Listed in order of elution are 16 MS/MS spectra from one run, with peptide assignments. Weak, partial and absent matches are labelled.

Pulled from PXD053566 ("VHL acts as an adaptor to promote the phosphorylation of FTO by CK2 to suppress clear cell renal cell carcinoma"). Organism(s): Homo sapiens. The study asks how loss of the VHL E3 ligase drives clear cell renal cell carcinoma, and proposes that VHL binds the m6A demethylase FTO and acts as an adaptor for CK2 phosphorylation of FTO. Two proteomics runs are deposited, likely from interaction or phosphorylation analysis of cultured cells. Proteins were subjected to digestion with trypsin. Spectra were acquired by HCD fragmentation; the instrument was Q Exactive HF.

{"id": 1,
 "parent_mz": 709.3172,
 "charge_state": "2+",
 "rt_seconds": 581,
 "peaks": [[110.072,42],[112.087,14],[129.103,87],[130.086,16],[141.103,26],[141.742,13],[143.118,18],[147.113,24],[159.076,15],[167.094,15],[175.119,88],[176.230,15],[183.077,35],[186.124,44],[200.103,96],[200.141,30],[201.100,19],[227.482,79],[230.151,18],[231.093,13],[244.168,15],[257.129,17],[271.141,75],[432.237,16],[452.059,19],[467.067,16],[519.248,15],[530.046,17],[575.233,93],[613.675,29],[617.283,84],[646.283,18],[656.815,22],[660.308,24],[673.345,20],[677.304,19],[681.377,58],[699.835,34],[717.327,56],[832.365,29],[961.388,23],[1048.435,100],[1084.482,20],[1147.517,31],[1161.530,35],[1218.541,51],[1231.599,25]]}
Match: AQAVSEDAGGNE[Carbamidomethyl]GR
Confidence: medium, 65%
Explained peaks:
175.119,y1
646.283,y6
717.327,y7
832.365,y8
961.388,y9
1048.435,y10
1147.517,y11
1218.541,y12
200.103,b2
271.141,b3
183.077,b2-NH3
112.087,immonium R-NH3

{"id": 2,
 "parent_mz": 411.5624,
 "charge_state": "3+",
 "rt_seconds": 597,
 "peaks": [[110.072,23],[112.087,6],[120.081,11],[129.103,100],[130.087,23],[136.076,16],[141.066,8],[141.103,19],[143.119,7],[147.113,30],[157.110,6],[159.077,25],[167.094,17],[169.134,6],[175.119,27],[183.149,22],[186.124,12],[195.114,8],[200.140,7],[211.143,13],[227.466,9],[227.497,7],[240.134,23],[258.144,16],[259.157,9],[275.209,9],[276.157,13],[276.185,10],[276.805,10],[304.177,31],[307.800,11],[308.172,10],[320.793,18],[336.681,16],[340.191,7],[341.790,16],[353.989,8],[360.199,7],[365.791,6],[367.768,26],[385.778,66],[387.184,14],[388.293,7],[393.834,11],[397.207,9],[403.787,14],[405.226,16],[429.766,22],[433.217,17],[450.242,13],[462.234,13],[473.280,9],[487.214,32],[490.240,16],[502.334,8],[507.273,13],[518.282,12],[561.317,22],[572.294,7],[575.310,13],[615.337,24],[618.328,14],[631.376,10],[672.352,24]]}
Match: RFE[Carbamidomethyl]KPLEEK
Confidence: low, 60%
Other candidates: [Carbamidomethyl]-RFEKPLEEK (very low, 5%)
Too few site-determining ions to place the modification firmly.
Explained peaks (top candidate):
147.113,y1
276.157,y2
518.282,y4
615.337,y5
308.172,y5^2
304.177,b2
490.240,b3
129.103,y1-H2O
130.087,y1-NH3
258.144,y2-H2O
387.184,y3-H2O
276.185,a2
462.234,internal FE[Carbamidomethyl]K
112.087,immonium R-NH3
120.081,immonium F

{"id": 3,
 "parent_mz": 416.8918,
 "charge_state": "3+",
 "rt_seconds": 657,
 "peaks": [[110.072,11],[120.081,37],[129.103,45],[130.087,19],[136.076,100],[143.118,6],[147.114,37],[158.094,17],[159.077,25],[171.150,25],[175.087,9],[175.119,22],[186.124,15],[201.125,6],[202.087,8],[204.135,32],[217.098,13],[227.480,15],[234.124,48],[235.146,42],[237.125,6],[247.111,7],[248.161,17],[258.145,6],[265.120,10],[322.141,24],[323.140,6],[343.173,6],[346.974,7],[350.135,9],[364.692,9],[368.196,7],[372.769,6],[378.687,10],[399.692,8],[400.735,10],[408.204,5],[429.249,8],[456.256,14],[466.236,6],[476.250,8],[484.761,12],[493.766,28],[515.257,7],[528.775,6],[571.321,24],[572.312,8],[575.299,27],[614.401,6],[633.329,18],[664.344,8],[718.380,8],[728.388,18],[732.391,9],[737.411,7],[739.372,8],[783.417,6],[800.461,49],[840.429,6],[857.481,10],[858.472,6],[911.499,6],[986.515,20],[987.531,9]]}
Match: VYE[Carbamidomethyl]GERPLTK
Confidence: low, 45%
Other candidates: VYEGE[Carbamidomethyl]RPLTK (very low, 30%)
Too few site-determining ions to place the modification firmly.
Explained peaks (top candidate):
147.114,y1
248.161,y2
614.401,y5
800.461,y7
400.735,y7^2
986.515,y8
493.766,y8^2
575.299,y9^2
129.103,y1-H2O
130.087,y1-NH3
484.761,y8-H2O^2
235.146,a2
343.173,internal GER
136.076,immonium Y

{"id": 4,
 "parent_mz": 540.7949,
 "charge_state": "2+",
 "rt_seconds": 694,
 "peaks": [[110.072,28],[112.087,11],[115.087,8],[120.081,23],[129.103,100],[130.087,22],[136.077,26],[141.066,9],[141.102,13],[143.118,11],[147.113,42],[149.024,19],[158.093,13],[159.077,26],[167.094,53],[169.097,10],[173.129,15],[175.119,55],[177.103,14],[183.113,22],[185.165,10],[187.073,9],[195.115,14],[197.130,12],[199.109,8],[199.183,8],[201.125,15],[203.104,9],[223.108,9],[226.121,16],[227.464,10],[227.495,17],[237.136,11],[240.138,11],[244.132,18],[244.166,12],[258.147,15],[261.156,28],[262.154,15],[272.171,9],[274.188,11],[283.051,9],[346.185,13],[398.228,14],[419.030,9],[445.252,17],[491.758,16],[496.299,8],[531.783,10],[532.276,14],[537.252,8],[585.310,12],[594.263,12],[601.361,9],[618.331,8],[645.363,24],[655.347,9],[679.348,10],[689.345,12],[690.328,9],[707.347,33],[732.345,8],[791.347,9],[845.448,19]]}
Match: EGVH[Carbamidomethyl]GGLINK
Confidence: medium, 75%
Explained peaks:
147.113,y1
261.156,y2
601.361,y6
398.228,y7^2
187.073,b2
594.263,b6
707.347,b7
129.103,y1-H2O
130.087,y1-NH3
244.132,y2-NH3
159.077,a2
258.147,a3
679.348,a7
532.276,prec-NH3^2
110.072,immonium H

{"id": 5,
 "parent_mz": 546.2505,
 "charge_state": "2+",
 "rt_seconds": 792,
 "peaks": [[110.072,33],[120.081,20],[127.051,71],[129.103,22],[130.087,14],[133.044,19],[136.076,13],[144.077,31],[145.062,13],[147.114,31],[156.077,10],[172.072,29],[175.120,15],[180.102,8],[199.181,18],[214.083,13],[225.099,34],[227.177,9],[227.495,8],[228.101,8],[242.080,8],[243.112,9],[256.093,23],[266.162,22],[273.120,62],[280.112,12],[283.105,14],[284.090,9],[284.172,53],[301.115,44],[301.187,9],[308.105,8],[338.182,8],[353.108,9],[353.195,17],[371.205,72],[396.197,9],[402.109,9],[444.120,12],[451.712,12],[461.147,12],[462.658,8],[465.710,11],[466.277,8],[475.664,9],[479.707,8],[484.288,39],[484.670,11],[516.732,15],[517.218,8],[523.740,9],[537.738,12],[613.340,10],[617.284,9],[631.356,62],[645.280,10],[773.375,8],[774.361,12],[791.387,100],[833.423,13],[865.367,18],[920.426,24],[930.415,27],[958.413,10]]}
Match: [Carbamidomethyl]-NEC[Carbamidomethyl]FLSHK
Confidence: fairly high, 85%
Taxon: Bos taurus
Explained peaks:
147.114,y1
284.172,y2
371.205,y3
484.288,y4
631.356,y5
791.387,y6
396.197,y6^2
920.426,y7
172.072,b1
301.115,b2
461.147,b3
129.103,y1-H2O
130.087,y1-NH3
266.162,y2-H2O
353.195,y3-H2O
466.277,y4-H2O
613.340,y5-H2O
773.375,y6-H2O
774.361,y6-NH3
451.712,y7-H2O^2
283.105,b2-H2O
284.090,b2-NH3
444.120,b3-NH3
144.077,a1
273.120,a2
537.738,prec-NH3^2
225.099,internal SH
280.112,internal C[Carbamidomethyl]F-CO
308.105,internal C[Carbamidomethyl]F
338.182,internal LSH
110.072,immonium H
120.081,immonium F
133.044,immonium C(cam)

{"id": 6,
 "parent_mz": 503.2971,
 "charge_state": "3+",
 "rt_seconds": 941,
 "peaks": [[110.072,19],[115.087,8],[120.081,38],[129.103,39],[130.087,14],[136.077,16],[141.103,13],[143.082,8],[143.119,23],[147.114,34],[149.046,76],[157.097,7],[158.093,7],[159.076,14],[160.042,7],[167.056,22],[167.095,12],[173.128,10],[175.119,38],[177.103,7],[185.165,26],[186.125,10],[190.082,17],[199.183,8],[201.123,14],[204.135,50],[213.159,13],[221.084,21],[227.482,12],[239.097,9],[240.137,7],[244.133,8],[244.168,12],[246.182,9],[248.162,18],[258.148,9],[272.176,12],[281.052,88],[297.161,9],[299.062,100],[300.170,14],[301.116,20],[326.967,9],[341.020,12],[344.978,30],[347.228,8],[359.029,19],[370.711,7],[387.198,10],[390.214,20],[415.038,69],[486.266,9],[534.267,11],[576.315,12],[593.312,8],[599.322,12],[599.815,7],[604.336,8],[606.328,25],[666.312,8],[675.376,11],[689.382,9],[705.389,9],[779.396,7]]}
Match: unknown

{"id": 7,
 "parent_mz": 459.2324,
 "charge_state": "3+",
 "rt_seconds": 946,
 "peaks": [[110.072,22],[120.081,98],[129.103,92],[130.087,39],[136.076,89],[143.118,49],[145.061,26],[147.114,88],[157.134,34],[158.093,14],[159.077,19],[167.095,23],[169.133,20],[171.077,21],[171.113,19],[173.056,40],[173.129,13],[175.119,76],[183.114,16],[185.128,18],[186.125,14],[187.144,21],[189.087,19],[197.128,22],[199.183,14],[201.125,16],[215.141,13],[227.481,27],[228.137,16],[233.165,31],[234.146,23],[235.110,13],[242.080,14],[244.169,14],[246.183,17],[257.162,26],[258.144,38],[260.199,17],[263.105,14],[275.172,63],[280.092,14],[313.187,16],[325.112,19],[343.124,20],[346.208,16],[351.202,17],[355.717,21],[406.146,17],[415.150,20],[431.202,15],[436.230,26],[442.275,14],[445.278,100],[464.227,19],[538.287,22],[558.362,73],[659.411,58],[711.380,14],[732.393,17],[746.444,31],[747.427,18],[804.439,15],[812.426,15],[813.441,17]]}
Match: LFDSTTLEH[Carbamidomethyl]QK
Confidence: very low, 25%
Other candidates: LFDSTTLE[Carbamidomethyl]HQK (very low, 15%); NISELFYYAQK (very low, 10%)
Explained peaks (top candidate):
147.114,y1
275.172,y2
711.380,y5
812.426,y6
129.103,y1-H2O
130.087,y1-NH3
257.162,y2-H2O
258.144,y2-NH3
233.165,a2
110.072,immonium H
120.081,immonium F

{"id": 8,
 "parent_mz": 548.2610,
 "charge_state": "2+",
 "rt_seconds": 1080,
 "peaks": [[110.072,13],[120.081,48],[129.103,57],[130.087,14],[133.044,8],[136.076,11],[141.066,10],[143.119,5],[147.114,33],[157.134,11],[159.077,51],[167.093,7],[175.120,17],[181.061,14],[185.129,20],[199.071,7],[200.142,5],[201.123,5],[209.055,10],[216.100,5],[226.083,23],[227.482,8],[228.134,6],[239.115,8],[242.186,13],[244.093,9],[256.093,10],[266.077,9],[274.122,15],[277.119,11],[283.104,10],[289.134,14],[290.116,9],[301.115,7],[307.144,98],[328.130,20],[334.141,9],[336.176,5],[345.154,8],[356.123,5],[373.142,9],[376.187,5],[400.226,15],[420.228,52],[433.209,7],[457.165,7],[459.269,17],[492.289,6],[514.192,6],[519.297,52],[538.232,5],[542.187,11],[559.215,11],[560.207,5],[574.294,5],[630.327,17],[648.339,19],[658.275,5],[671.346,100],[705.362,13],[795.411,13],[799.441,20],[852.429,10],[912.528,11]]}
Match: [Carbamidomethyl]-ENFEVLC[Carbamidomethyl]K
Confidence: low, 40%
Other candidates: E[Carbamidomethyl]NFEVLC[Carbamidomethyl]K (very low, 25%)
Too few site-determining ions to place the modification firmly.
Explained peaks (top candidate):
147.114,y1
307.144,y2
420.228,y3
519.297,y4
648.339,y5
795.411,y6
301.115,b2
129.103,y1-H2O
130.087,y1-NH3
289.134,y2-H2O
290.116,y2-NH3
630.327,y5-H2O
283.104,b2-H2O
559.215,b4-H2O
560.207,b4-NH3
159.077,a1
274.122,internal LC[Carbamidomethyl]
277.119,internal FE
376.187,internal FEV
120.081,immonium F
133.044,immonium C(cam)

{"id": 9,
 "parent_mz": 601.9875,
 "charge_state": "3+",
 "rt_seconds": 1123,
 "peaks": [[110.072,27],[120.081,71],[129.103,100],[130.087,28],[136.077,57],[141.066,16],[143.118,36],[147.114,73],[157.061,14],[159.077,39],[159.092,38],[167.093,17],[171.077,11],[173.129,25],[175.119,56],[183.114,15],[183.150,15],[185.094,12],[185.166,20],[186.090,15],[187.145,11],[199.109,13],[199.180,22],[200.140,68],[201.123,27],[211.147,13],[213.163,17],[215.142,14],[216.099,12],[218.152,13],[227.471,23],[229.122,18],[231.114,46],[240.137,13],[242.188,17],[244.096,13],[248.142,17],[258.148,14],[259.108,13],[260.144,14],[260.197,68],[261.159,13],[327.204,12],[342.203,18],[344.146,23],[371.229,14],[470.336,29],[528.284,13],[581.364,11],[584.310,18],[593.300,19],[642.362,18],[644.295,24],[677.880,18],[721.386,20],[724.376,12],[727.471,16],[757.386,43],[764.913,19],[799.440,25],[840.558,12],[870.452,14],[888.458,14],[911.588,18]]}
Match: QFSSAD[Carbamidomethyl]EAALKEPIIK
Confidence: low, 45%
Other candidates: QFSSADE[Carbamidomethyl]AALKEPIIK (very low, 30%)
Too few site-determining ions to place the modification firmly.
Explained peaks (top candidate):
147.114,y1
260.197,y2
187.145,y3^2
470.336,y4
727.471,y6
840.558,y7
911.588,y8
642.362,y11^2
677.880,y12^2
721.386,y13^2
764.913,y14^2
129.103,y1-H2O
130.087,y1-NH3
242.188,y2-H2O
581.364,y5-H2O
259.108,b2-NH3
248.142,a2
371.229,internal LKE
120.081,immonium F

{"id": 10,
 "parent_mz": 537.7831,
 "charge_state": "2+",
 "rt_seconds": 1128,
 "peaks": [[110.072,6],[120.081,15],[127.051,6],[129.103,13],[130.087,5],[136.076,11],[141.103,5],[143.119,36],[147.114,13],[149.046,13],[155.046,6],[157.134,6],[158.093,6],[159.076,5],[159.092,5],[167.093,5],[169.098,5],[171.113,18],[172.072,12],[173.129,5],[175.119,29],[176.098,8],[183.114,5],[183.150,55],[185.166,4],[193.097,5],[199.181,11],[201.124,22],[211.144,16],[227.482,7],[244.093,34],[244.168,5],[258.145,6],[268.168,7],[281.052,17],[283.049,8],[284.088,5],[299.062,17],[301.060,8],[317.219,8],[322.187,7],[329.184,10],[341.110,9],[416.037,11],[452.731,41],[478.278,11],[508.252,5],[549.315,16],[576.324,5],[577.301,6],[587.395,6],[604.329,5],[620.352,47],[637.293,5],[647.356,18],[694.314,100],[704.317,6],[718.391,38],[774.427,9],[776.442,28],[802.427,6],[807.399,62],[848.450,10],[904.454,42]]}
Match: VAPLGEE[Carbamidomethyl]FR
Confidence: medium, 70%
Explained peaks:
175.119,y1
322.187,y2
508.252,y3
637.293,y4
694.314,y5
807.399,y6
904.454,y7
452.731,y7^2
171.113,b2
268.168,b3
158.093,y1-NH3
143.119,a2
120.081,immonium F

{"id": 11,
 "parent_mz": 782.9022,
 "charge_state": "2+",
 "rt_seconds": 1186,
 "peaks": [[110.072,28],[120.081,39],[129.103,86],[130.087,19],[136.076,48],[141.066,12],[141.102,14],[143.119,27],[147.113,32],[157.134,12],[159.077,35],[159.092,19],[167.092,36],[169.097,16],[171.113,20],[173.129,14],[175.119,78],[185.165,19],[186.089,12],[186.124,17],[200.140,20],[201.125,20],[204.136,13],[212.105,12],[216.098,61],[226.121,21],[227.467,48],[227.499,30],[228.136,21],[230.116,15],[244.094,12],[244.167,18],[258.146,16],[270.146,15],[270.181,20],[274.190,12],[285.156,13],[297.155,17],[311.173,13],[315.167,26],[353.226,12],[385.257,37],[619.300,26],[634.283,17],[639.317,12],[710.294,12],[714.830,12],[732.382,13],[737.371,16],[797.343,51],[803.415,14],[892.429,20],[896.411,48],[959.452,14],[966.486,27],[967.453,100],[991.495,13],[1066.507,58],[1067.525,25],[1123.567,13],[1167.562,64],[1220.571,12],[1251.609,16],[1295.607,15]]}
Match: LGVQTVAVYSEAD[Carbamidomethyl]R
Confidence: low, 45%
Other candidates: LGVQTVAVYSE[Carbamidomethyl]ADR (very low, 25%)
Too few site-determining ions to place the modification firmly.
Explained peaks (top candidate):
175.119,y1
634.283,y5
797.343,y6
896.411,y7
967.453,y8
1066.507,y9
1167.562,y10
1295.607,y11
171.113,b2
270.181,b3
639.317,y11-H2O^2
143.119,a2
285.156,internal GVQ
136.076,immonium Y

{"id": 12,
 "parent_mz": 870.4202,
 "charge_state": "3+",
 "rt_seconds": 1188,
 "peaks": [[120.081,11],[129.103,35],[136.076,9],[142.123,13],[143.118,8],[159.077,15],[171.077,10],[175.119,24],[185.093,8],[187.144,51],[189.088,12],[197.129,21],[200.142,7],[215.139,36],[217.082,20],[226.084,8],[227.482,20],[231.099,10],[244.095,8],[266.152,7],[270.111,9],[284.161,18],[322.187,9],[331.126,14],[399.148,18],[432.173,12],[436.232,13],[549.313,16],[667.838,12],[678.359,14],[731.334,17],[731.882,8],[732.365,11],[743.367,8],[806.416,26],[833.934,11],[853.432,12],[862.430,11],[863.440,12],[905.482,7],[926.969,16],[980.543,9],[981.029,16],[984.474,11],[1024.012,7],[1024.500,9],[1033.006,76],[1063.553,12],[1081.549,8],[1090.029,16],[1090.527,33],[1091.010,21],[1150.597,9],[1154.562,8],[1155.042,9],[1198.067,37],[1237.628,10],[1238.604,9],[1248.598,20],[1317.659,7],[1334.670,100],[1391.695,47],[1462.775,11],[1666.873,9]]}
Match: ITSENPDE[Carbamidomethyl]GFKPSSGTVQELNFR
Confidence: medium, 65%
Other candidates: ITSENPD[Carbamidomethyl]EGFKPSSGTVQELNFR (very low, 5%)
Too few site-determining ions to place the modification firmly.
Explained peaks (top candidate):
175.119,y1
322.187,y2
436.232,y3
549.313,y4
678.359,y5
806.416,y6
905.482,y7
1063.553,y9
1150.597,y10
1237.628,y11
1334.670,y12
667.838,y12^2
1462.775,y13
731.882,y13^2
1666.873,y15
833.934,y15^2
926.969,y16^2
984.474,y17^2
1033.006,y18^2
1090.029,y19^2
1154.562,y20^2
1198.067,y21^2
1248.598,y22^2
215.139,b2
1317.659,y12-NH3
1024.012,y18-H2O^2
1024.500,y18-NH3^2
197.129,b2-H2O
284.161,b3-H2O
187.144,a2
159.077,internal GT
171.077,internal TS-H2O
185.093,internal PS
189.088,internal TS
217.082,internal SE
226.084,internal EN-H2O
244.095,internal EN
331.126,internal SEN
432.173,internal TSEN
731.334,internal PDE[Carbamidomethyl]GFK
120.081,immonium F
1090.527,y19^2+i

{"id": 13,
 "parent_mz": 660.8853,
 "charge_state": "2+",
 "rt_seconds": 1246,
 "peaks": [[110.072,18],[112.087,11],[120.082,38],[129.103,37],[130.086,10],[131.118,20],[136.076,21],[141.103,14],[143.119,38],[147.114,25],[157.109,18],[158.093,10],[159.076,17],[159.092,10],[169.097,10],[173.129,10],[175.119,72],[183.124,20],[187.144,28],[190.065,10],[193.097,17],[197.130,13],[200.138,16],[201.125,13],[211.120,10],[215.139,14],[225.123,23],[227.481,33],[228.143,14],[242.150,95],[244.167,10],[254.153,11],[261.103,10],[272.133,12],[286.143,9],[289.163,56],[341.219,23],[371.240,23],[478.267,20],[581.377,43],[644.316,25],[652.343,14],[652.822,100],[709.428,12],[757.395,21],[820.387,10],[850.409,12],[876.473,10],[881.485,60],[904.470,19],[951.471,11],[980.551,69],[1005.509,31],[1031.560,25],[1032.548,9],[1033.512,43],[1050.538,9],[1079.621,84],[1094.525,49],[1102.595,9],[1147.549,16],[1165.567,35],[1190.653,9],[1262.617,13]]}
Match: LQVVD[Carbamidomethyl]QPLPVR
Confidence: medium, 75%
Explained peaks:
175.119,y1
371.240,y3
581.377,y5
881.485,y7
980.551,y8
1079.621,y9
242.150,b2
341.219,b3
157.109,y1-H2O
158.093,y1-NH3
1190.653,y10-NH3
225.123,b2-NH3
112.087,immonium R-NH3

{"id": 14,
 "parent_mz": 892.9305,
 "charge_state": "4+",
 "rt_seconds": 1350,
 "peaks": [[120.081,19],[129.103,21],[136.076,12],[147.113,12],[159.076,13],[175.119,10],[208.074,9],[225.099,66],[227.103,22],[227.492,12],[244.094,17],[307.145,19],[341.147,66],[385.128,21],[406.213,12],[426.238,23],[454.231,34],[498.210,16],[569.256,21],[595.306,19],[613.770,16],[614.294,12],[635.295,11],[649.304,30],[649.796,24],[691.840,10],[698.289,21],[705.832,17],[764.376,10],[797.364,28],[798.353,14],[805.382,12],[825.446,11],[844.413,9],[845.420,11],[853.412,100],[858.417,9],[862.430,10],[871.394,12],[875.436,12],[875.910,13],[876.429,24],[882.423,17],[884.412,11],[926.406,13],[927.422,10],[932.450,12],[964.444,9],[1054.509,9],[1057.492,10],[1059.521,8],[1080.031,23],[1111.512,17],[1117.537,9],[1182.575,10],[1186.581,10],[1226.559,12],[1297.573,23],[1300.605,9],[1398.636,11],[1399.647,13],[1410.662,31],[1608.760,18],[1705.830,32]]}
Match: SHC[Carbamidomethyl]IAEVEKD[Carbamidomethyl]AIPENLPPLTADFAEDKDVC[Carbamidomethyl]K
Confidence: medium, 70%
Explained peaks:
147.113,y1
307.145,y2
406.213,y3
964.444,y8
1111.512,y9
1398.636,y12
1608.760,y14
1705.830,y15
853.412,y15^2
1080.031,y19^2
225.099,b2
385.128,b3
498.210,b4
569.256,b5
698.289,b6
797.364,b7
926.406,b8
1054.509,b9
1226.559,b10
613.770,b10^2
1297.573,b11
649.304,b11^2
1410.662,b12
705.832,b12^2
875.910,b15^2
932.450,b16^2
129.103,y1-H2O
844.413,y15-H2O^2
227.103,internal PE
244.094,internal D[Carbamidomethyl]A
341.147,internal PEN
454.231,internal D[Carbamidomethyl]AIP
595.306,internal PPLTAD
120.081,immonium F
1399.647,y12+i

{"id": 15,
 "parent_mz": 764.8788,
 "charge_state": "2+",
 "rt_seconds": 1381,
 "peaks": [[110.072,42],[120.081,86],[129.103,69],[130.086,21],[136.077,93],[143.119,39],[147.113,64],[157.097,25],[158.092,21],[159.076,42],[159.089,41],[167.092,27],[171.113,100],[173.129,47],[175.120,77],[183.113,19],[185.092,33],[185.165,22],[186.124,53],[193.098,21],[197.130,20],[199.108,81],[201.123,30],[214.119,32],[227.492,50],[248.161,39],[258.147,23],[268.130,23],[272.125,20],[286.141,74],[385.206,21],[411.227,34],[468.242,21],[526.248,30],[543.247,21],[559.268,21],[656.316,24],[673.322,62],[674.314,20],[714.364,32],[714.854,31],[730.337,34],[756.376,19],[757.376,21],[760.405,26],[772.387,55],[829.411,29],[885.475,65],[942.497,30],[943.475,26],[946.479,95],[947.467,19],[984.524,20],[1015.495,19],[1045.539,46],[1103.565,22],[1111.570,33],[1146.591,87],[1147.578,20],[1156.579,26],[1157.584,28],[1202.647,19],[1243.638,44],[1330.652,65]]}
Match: TPSSD[Carbamidomethyl]VLVFDYTK
Confidence: medium, 70%
Explained peaks:
147.113,y1
248.161,y2
411.227,y3
526.248,y4
673.322,y5
772.387,y6
885.475,y7
984.524,y8
1156.579,y9
1243.638,y10
1330.652,y11
714.364,y12^2
199.108,b2
286.141,b3
757.376,b7
129.103,y1-H2O
130.086,y1-NH3
268.130,b3-H2O
171.113,a2
258.147,a3
756.376,prec-NH3^2
157.097,internal PS-CO
185.092,internal PS
272.125,internal D[Carbamidomethyl]V
385.206,internal D[Carbamidomethyl]VL
543.247,internal PSSD[Carbamidomethyl]V
120.081,immonium F
136.077,immonium Y
1157.584,y9+i

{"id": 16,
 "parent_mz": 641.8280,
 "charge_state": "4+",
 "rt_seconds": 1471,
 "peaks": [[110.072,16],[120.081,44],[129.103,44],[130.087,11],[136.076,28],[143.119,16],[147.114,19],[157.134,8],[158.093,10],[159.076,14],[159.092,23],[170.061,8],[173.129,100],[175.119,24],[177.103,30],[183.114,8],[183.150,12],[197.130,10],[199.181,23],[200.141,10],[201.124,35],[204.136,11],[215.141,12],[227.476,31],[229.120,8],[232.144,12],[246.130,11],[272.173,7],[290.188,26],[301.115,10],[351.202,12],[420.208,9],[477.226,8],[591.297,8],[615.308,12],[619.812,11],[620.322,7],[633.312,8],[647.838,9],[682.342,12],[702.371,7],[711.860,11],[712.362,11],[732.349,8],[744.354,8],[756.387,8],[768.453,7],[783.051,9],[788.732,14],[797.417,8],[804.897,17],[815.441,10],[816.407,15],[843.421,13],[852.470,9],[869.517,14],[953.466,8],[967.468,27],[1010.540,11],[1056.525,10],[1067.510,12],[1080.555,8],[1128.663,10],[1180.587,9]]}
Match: TVGGKED[Carbamidomethyl]VIWELLNHAQEHFGK
Confidence: low, 40%
Other candidates: TVGGKE[Carbamidomethyl]DVIWELLNHAQEHFGK (very low, 25%); [Carbamidomethyl]-TVGGKEDVIWELLNHAQEHFGK (very low, 5%)
Too few site-determining ions to place the modification firmly.
Explained peaks (top candidate):
147.114,y1
204.136,y2
351.202,y3
816.407,y7
953.466,y8
477.226,y8^2
1067.510,y9
1180.587,y10
711.860,y12^2
804.897,y13^2
788.732,y20^3
201.124,b2
744.354,b7
843.421,b8
129.103,y1-H2O
130.087,y1-NH3
183.114,b2-H2O
797.417,b14-H2O^2
173.129,a2
110.072,immonium H
120.081,immonium F
159.092,immonium W
712.362,y12^2+i